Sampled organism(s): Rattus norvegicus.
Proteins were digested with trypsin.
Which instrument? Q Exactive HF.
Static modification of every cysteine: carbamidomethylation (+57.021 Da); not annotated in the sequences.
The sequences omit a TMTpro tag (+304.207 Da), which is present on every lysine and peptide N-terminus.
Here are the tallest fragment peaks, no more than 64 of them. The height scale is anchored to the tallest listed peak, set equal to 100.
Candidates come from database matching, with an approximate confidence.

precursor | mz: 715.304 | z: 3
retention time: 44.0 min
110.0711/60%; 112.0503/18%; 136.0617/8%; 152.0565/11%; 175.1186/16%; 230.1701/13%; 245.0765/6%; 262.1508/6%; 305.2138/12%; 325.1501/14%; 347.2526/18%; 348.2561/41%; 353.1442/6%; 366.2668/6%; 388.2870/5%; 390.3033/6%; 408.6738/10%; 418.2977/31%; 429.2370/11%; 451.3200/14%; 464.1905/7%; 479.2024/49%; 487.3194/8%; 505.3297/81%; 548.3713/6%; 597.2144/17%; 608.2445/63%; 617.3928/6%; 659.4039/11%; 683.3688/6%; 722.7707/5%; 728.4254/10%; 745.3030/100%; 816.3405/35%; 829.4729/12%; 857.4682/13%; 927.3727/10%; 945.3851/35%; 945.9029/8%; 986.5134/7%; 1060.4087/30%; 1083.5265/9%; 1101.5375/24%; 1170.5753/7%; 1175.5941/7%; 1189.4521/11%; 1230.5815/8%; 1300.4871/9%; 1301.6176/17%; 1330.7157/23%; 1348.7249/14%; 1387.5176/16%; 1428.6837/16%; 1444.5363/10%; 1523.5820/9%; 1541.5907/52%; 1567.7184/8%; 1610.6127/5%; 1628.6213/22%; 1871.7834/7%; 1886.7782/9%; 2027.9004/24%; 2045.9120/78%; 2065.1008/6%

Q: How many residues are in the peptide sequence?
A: Number of residues: 16.

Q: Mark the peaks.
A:
175.12,y1+ +R
262.15,y2+ +S
479.20,y4+ +GC
608.24,y5+ +E
745.30,y6+ +H
816.34,y7+ +A
408.67,y7++
945.39,y8+ +E
1060.41,y9+ +D
1189.45,y10+ +E
418.30,b1+ +L
505.33,b2+ +S
659.40,b4+ +PG
927.37,y8-H2O+
464.19,y8-H2O++
1300.49,y11-H2O+
1387.52,y12-H3PO4+
1444.54,y13-H3PO4+
722.77,y13-H3PO4++
1541.59,y14-H3PO4+
1628.62,y15-H3PO4+
487.32,b2-H2O+
728.43,b5-H3PO4+
857.47,b6-H3PO4+
986.51,b7-H3PO4+
1101.54,b8-H3PO4+
1230.58,b9-H3PO4+
1301.62,b10-H3PO4+
1567.72,b12-H3PO4+
390.30,a1+
245.08,int(ED)
110.07,imm H
305.21,cleaved tag

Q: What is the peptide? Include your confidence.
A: LSPGS(+79.97)EEDEAHEGCSR
How sure: 99%

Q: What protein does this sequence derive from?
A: Synaptotagmin-7 (Syt7, Q62747), residues 118 to 133.

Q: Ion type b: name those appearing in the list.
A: b1, b2 and b4.

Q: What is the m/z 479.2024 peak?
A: m/z: 479.2024 | Ion: y4+ | Description: the last 4 residues (GCSR), charge 1+

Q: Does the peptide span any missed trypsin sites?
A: Missed sites: 0.